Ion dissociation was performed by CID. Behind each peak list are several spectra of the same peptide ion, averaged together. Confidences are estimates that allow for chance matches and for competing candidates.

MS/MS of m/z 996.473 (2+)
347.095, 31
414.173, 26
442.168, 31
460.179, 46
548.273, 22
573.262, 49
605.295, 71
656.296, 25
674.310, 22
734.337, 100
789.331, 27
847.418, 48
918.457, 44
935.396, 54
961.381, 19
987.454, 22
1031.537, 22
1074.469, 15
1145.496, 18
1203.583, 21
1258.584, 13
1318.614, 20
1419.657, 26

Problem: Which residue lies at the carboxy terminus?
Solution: R, that is, arginine.

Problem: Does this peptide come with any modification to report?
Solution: Yes, this peptide has carbamidomethylation on C2.

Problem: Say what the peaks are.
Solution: 548.273 = y4, 605.295 = y5 +G, 734.337 = y6 +E, 847.418 = y7 +I, 918.457 = y8 +A, 1031.537 = y9 +L, 1203.583 = y11 +GD, 1318.614 = y12 +D, 1419.657 = y13 +T, 347.095 = b3 +EC(cam)G, 460.179 = b4 +I, 573.262 = b5 +L, 674.310 = b6 +T, 789.331 = b7 +D, 961.381 = b9 +GD, 1074.469 = b10 +L, 1145.496 = b11 +A, 1258.584 = b12 +I, 442.168 = b4-H2O, 656.296 = b6-H2O, 987.454 = precursor-H2O^2+

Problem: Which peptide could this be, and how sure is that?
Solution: EC(cam)GILTDGDLAIEGPEFR
Certainty: near certain, 99%

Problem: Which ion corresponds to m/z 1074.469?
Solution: The ion b10 gives the peak at m/z 1074.469; it corresponds to the first 10 residues (ECGILTDGDL), charge 1+.

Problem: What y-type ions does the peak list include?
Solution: y4, y5, y6, y7, y8, y9, y11, y12 and y13.